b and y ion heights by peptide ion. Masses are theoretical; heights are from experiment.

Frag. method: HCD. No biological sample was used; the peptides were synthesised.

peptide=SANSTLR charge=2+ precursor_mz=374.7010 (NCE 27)
159.08, 0.32 [b2]; 175.12, 0.15 [y1]; 273.12, 0.02 [b3]; 288.20, 0.07 [y2]; 389.25, 0.11 [y3]; 476.28, 0.33 [y4]; 590.33, 1.00 [y5]; 661.36, 0.07 [y6]

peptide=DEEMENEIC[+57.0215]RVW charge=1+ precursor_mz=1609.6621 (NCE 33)
245.08, 0.34 [b2]; 374.12, 0.90 [b3]; 460.27, 0.40 [y3]; 505.16, 0.46 [b4]; 620.30, 0.25 [y4]; 634.20, 0.39 [b5]; 733.38, 0.82 [y5]; 748.25, 0.22 [b6]; 877.29, 0.88 [b7]; 976.47, 1.00 [y7];
990.37, 0.21 [b8]; 1236.55, 0.23 [y9]; 1306.50, 0.30 [b10]

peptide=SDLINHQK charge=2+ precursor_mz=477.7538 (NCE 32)
147.11, 0.36 [y1]; 203.07, 0.62 [b2]; 263.64, 0.02 [y4 2+]; 275.17, 0.27 [y2]; 316.15, 0.63 [b3]; 320.18, 0.13 [y5 2+]; 376.72, 0.53 [y6 2+]; 412.23, 0.39 [y3]; 429.23, 0.05 [b4]; 434.24, 0.25 [y7 2+];
526.27, 1.00 [y4]; 639.36, 0.92 [y5]; 680.34, 0.06 [b6]; 752.44, 0.47 [y6]; 808.39, 0.05 [b7]; 867.47, 0.09 [y7]

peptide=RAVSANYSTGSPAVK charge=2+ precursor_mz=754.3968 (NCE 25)
147.11, 0.44 [y1]; 246.18, 0.31 [y2]; 327.21, 0.08 [b3]; 414.27, 0.63 [y4]; 547.76, 0.14 [b11 2+]; 558.32, 0.09 [y6]; 596.29, 0.12 [b12 2+]; 599.33, 0.07 [b6]; 631.81, 0.37 [b13 2+]; 681.34, 0.08 [b14 2+];
762.39, 0.19 [b7]; 849.42, 0.13 [b8]; 950.47, 0.16 [b9]; 1007.49, 0.11 [b10]; 1094.52, 1.00 [b11]; 1262.61, 0.50 [b13]; 1361.68, 0.54 [b14]

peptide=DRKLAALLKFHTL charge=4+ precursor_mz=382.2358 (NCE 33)
132.10, 0.82 [y1]; 200.62, 0.03 [b3 2+]; 233.15, 0.49 [y2]; 257.16, 0.31 [b4 2+]; 272.14, 0.36 [b2]; 292.68, 0.26 [b5 2+]; 323.19, 0.10 [y5 2+]; 328.20, 0.47 [b6 2+]; 370.21, 0.37 [y3]; 376.24, 0.03 [y10 3+];
379.73, 0.12 [y6 2+]; 384.74, 0.54 [b7 2+]; 386.24, 0.05 [b10 3+]; 400.23, 1.00 [b3]; 431.93, 0.19 [b11 3+]; 436.27, 0.13 [y7 2+]; 441.28, 0.06 [b8 2+]; 465.61, 0.16 [b12 3+]; 471.79, 0.14 [y8 2+]; 507.31, 0.14 [y9 2+];
513.31, 0.29 [b4]; 517.28, 0.36 [y4]; 578.86, 0.03 [b10 2+]; 584.35, 0.43 [b5]; 645.37, 0.40 [y5]; 647.39, 0.09 [b11 2+]; 655.39, 0.66 [b6]; 758.46, 0.22 [y6]; 768.47, 0.43 [b7]; 871.54, 0.05 [y7];
881.56, 0.07 [b8]

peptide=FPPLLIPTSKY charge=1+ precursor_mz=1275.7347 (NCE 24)
245.13, 0.02 [b2]; 397.21, 0.01 [y3]; 455.27, 0.03 [b4]; 568.35, 0.19 [b5]; 595.31, 0.83 [y5]; 681.43, 1.00 [b6]; 708.39, 0.15 [y6]; 778.49, 0.04 [b7]; 821.48, 0.08 [y7]; 879.53, 0.04 [b8];
966.57, 0.10 [b9]; 1031.61, 0.12 [y9]; 1094.66, 0.26 [b10]; 1128.67, 0.07 [y10]

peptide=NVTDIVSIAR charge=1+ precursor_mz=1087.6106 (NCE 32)
175.12, 0.30 [y1]; 214.12, 0.15 [b2]; 246.16, 0.10 [y2]; 430.19, 0.31 [b4]; 446.27, 0.09 [y4]; 543.28, 0.28 [b5]; 545.34, 0.09 [y5]; 642.35, 0.10 [b6]; 658.42, 1.00 [y6]; 729.38, 0.08 [b7];
773.45, 0.08 [y7]

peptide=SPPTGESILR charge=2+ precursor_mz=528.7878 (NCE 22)
175.12, 0.01 [y1]; 185.09, 0.44 [b2]; 282.14, 0.03 [b3]; 383.19, 0.04 [b4]; 436.75, 0.51 [y8 2+]; 485.27, 0.41 [y9 2+]; 488.32, 0.02 [y4]; 569.26, 0.01 [b6]; 617.36, 0.02 [y5]; 674.38, 0.08 [y6];
775.43, 0.10 [y7]; 872.48, 1.00 [y8]; 882.46, 0.01 [b9]

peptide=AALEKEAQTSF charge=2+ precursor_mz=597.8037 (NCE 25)
143.08, 0.27 [b2]; 166.09, 0.64 [y1]; 253.12, 1.00 [y2]; 256.17, 0.24 [b3]; 354.17, 0.34 [y3]; 385.21, 0.17 [b4]; 421.22, 0.18 [b8 2+]; 471.75, 0.25 [b9 2+]; 482.22, 0.11 [y4]; 513.30, 0.05 [b5];
515.26, 0.11 [b10 2+]; 526.77, 0.30 [y9 2+]; 562.29, 0.02 [y10 2+]; 642.35, 0.13 [b6]; 713.38, 0.27 [b7]; 810.40, 0.23 [y7]; 841.44, 0.60 [b8]; 939.44, 0.34 [y8]; 942.49, 0.46 [b9]; 1029.52, 0.22 [b10];
1052.53, 0.23 [y9]